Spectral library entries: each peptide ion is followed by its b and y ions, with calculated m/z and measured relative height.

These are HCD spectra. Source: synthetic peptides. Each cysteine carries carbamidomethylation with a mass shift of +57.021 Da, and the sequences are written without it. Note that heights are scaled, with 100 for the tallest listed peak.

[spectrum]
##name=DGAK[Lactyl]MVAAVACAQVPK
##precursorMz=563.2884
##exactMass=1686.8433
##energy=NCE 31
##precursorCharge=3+
147.113 ... 59 = y1+; 173.056 ... 4 = b2+; 244.093 ... 12 = b3+; 244.166 ... 100 = y2+
337.663 ... 1 = b6++; 343.234 ... 8 = y3+; 373.181 ... 18 = b7++; 408.700 ... 4 = b8++
444.209 ... 21 = b4+; 458.234 ... 2 = b9++; 471.293 ... 2 = y4+; 493.752 ... 2 = b10++
542.330 ... 24 = y5+; 575.249 ... 21 = b5+; 674.318 ... 11 = b6+; 745.355 ... 25 = b7+
758.405 ... 7 = y14++; 771.376 ... 3 = b15++; 816.392 ... 37 = b8+; 872.466 ... 6 = y8+
915.460 ... 13 = b9+; 986.498 ... 3 = b10+; 1345.624 ... 3 = b13+

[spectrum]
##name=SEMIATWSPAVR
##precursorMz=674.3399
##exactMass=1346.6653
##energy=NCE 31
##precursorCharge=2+
175.119 ... 97 = y1+; 217.082 ... 100 = b2+; 274.187 ... 7 = y2+; 345.224 ... 1 = y3+
348.122 ... 58 = b3+; 358.198 ... 2 = y6++; 442.277 ... 23 = y4+; 461.206 ... 5 = b4+
529.309 ... 36 = y5+; 532.244 ... 2 = b5+; 633.291 ... 6 = b6+; 715.389 ... 55 = y6+
816.436 ... 45 = y7+; 887.473 ... 96 = y8+; 906.403 ... 2 = b8+; 1000.557 ... 23 = y9+
1131.598 ... 6 = y10+

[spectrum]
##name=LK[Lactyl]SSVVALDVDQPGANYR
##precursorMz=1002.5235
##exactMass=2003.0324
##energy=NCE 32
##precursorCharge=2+
175.119 ... 24 = y1+; 314.207 ... 73 = b2+; 338.182 ... 8 = y2+; 401.239 ... 45 = b3+
452.225 ... 12 = y3+; 488.271 ... 8 = b4+; 523.262 ... 4 = y4+; 580.284 ... 6 = y5+
587.340 ... 22 = b5+; 600.330 ... 11 = b11++; 624.304 ... 3 = y11++; 677.337 ... 100 = y6+
686.408 ... 14 = b6+; 741.396 ... 2 = b14++; 757.445 ... 14 = b7+; 805.395 ... 80 = y7+
870.529 ... 6 = b8+; 920.422 ... 37 = y8+; 945.981 ... 3 = y17++; 985.556 ... 6 = b9+
1019.490 ... 41 = y9+; 1084.625 ... 4 = b10+; 1134.517 ... 78 = y10+; 1247.601 ... 45 = y11+
1318.639 ... 95 = y12+; 1417.707 ... 69 = y13+; 1516.775 ... 10 = y14+; 1603.807 ... 11 = y15+
1690.839 ... 31 = y16+

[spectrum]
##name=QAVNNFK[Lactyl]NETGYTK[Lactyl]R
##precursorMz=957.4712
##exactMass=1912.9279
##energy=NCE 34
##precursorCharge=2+
175.119 ... 100 = y1+; 200.103 ... 58 = b2+; 299.171 ... 52 = b3+; 696.367 ... 56 = y5+
797.415 ... 55 = y6+; 1040.501 ... 85 = y8+; 1240.617 ... 58 = y9+

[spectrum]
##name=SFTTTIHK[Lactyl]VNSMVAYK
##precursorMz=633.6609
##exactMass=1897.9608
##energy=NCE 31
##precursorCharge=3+
147.113 ... 93 = y1+; 235.108 ... 82 = b2+; 310.176 ... 54 = y2+; 336.155 ... 17 = b3+
381.213 ... 56 = y3+; 544.293 ... 8 = b9++; 556.294 ... 7 = y9++; 601.314 ... 6 = b10++
611.322 ... 17 = y5+; 624.824 ... 100 = y10++; 681.366 ... 9 = y11++; 710.350 ... 6 = b12++
731.890 ... 11 = y12++; 782.414 ... 26 = y13++; 812.397 ... 31 = y7+; 832.937 ... 86 = y14++
876.935 ... 2 = b15++; 906.472 ... 8 = y15++; 911.466 ... 19 = y8+; 988.510 ... 8 = b8+
1111.582 ... 18 = y9+; 1248.641 ... 20 = y10+; 1518.762 ... 2 = b13+

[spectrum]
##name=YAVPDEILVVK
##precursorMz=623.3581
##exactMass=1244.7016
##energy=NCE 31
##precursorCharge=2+
147.113 ... 34 = y1+; 235.108 ... 100 = b2+; 246.181 ... 3 = y2+; 286.213 ... 2 = y5++
334.176 ... 4 = b3+; 345.250 ... 3 = y3+; 408.247 ... 1 = y7++; 456.774 ... 33 = y8++
458.334 ... 3 = y4+; 506.308 ... 3 = y9++; 571.418 ... 3 = y5+; 700.460 ... 4 = y6+
788.383 ... 5 = b7+; 815.487 ... 11 = y7+; 912.540 ... 50 = y8+; 1011.608 ... 6 = y9+
1082.646 ... 1 = y10+; 1099.603 ... 1 = b10+

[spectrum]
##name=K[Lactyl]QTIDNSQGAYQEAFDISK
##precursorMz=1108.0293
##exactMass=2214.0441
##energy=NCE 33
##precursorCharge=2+
147.113 ... 15 = y1+; 234.145 ... 61 = y2+; 329.182 ... 99 = b2+; 347.229 ... 31 = y3+
430.230 ... 100 = b3+; 462.256 ... 42 = y4+; 522.751 ... 4 = b9++; 609.324 ... 35 = y5+
658.341 ... 8 = b5+; 680.361 ... 44 = y6+; 809.404 ... 26 = y7+; 937.463 ... 16 = y8+
1100.526 ... 26 = y9+; 1171.563 ... 6 = y10+; 1228.584 ... 38 = y11+; 1356.643 ... 6 = y12+
1443.675 ... 9 = y13+; 1557.718 ... 4 = y14+; 1672.745 ... 9 = y15+; 1785.829 ... 5 = y16+
1886.877 ... 4 = y17+

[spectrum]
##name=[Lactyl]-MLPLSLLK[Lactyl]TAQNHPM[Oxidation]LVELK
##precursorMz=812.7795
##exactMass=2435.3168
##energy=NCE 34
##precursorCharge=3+
147.113 ... 66 = y1+; 204.069 ... 45 = b1+; 260.197 ... 100 = y2+; 317.153 ... 60 = b2+
389.239 ... 42 = y3+; 414.206 ... 20 = b3+; 488.308 ... 25 = y4+; 601.392 ... 14 = y5+
614.322 ... 9 = b5+; 648.342 ... 18 = y11++; 698.866 ... 39 = y12++; 798.924 ... 56 = y13++
845.480 ... 73 = y7+; 855.466 ... 49 = y14++; 912.008 ... 26 = y15++; 955.524 ... 68 = y16++
982.539 ... 15 = y8+; 1012.066 ... 14 = y17++; 1060.593 ... 33 = y18++; 1096.582 ... 28 = y9+
1224.641 ... 12 = y10+; 1295.678 ... 20 = y11+; 1396.725 ... 57 = y12+; 1596.841 ... 21 = y13+

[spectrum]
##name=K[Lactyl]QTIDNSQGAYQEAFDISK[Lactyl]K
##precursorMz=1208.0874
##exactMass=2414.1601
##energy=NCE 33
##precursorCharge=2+
147.113 ... 22 = y1+; 329.182 ... 96 = b2+; 347.229 ... 52 = y2+; 430.230 ... 82 = b3+
434.261 ... 100 = y3+; 543.314 ... 14 = b4+; 547.345 ... 45 = y4+; 658.341 ... 14 = b5+
662.372 ... 57 = y5+; 809.440 ... 49 = y6+; 859.416 ... 9 = b7+; 880.477 ... 50 = y7+
1009.520 ... 37 = y8+; 1137.579 ... 29 = y9+; 1300.642 ... 45 = y10+; 1371.679 ... 15 = y11+
1428.701 ... 75 = y12+; 1556.759 ... 11 = y13+; 1643.791 ... 28 = y14+; 1757.834 ... 19 = y15+
1872.861 ... 22 = y16+

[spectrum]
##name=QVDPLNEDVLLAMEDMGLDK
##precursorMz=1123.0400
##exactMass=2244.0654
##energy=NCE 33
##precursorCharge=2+
147.113 ... 20 = y1+; 228.134 ... 22 = b2+; 262.140 ... 27 = y2+; 343.161 ... 24 = b3+
375.224 ... 16 = y3+; 432.245 ... 50 = y4+; 440.214 ... 18 = b4+; 563.286 ... 75 = y5+
678.313 ... 42 = y6+; 807.355 ... 37 = y7+; 938.396 ... 58 = y8+; 1009.433 ... 100 = y9+
1122.517 ... 72 = y10+; 1235.601 ... 77 = y11+; 1307.684 ... 7 = b12+; 1334.669 ... 26 = y12+
1449.696 ... 25 = y13+; 1578.739 ... 23 = y14+; 1692.782 ... 22 = y15+; 1902.919 ... 18 = y17+

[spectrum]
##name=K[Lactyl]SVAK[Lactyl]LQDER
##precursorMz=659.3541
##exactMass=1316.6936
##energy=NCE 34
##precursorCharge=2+
175.119 ... 35 = y1+; 288.155 ... 26 = b2+; 304.162 ... 51 = y2+; 387.224 ... 34 = b3+
419.188 ... 9 = y3+; 430.727 ... 3 = y6++; 458.261 ... 13 = b4+; 515.780 ... 1 = y8++
547.247 ... 23 = y4+; 658.377 ... 2 = b5+; 660.331 ... 50 = y5+; 860.447 ... 51 = y6+
931.484 ... 100 = y7+; 1030.553 ... 72 = y8+; 1117.585 ... 56 = y9+